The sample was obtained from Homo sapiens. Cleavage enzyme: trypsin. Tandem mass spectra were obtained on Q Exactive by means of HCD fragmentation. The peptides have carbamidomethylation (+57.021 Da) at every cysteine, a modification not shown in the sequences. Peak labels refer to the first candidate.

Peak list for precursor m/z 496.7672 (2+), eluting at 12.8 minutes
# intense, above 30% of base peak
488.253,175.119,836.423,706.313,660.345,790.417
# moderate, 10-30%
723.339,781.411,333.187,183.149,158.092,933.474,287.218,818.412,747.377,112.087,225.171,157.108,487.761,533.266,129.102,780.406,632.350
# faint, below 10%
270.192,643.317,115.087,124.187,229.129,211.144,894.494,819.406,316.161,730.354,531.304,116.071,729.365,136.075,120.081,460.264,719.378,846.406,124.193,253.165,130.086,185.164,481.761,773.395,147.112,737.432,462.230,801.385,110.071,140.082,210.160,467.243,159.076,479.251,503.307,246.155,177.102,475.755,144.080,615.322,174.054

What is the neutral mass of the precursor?
991.520 Da, where the mass equals 2 times (m/z − 1.00728).

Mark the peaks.
| m/z | ion |
|---|---|
| 175.119 | y1 +R |
| 246.155 | y2 +A |
| 333.187 | y3 +S |
| 462.230 | y4 +E |
| 533.266 | y5 +A |
| 723.339 | y6 +W[Trp->Kynurenin] |
| 836.423 | y7 +L |
| 270.192 | b2 +RL |
| 460.264 | b3 +W[Trp->Kynurenin] |
| 531.304 | b4 +A |
| 660.345 | b5 +E |
| 747.377 | b6 +S |
| 818.412 | b7 +A |
| 157.108 | y1-H2O |
| 158.092 | y1-NH3 |
| 229.129 | y2-NH3 |
| 316.161 | y3-NH3 |
| 706.313 | y6-NH3 |
| 819.406 | y7-NH3 |
| 253.165 | b2-NH3 |
| 643.317 | b5-NH3 |
| 729.365 | b6-H2O |
| 730.354 | b6-NH3 |
| 801.385 | b7-NH3 |
| 503.307 | a4 |
| 632.350 | a5 |
| 719.378 | a6 |
| 790.417 | a7 |
| 487.761 | precursor-H2O++ |
| 488.253 | precursor-NH3++ |
| 159.076 | int. SA |
| 112.087 | R-NH3 immonium |

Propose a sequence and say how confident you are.
RLW[Trp->Kynurenin]AESAR [90%]

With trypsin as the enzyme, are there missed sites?
No cut occurred after R1, so the count is 1.

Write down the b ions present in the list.
b2, b3, b4, b5, b6 and b7.

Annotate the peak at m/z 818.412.
m/z 818.412 is labelled b7, which refers to the first 7 residues (RLWAESA), charge 1+.

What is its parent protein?
Retinol dehydrogenase 13 (RDH13, Q8NBN7), residues 308 to 315.